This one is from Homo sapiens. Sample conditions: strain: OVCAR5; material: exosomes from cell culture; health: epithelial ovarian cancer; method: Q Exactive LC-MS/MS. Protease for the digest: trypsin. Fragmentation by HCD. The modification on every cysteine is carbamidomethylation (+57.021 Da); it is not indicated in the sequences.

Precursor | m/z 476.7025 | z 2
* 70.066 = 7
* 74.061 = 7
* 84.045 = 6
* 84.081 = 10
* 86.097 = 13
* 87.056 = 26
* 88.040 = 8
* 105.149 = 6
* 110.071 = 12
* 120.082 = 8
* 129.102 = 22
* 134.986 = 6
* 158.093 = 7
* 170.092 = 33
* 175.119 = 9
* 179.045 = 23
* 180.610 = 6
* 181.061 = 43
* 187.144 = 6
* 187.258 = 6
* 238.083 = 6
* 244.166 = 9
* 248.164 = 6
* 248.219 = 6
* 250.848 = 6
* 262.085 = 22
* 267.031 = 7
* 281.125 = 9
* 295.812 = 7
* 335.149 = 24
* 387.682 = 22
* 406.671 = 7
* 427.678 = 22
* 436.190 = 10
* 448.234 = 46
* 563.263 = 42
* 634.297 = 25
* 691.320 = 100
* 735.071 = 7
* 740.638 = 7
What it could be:
* NM[+15.9949]GADLCR (very strong, 99%)
PTMs: oxidation on M2; Elemental formula: C35H61N13O14S2; Calculated mass: 951.3902 Da; Matched intensity: 49%; Backbone bonds with an ion: 6 of 7; From protein: Procollagen-lysine,2-oxoglutarate 5-dioxygenase 1 (PLOD1, Q02809); Neutral mass: 951.390 Da; Order not shown by the fragments: N1-M2
Matched peaks:
mz,ion
691.32,y(6)
448.23,y(3)
563.26,y(4)
87.06,a(1)
634.30,y(5)
335.15,y(2)
262.09,b(2)
86.10,Imm-L/I
175.12,y(1)
88.04,Imm-D
158.09,y(1)-NH3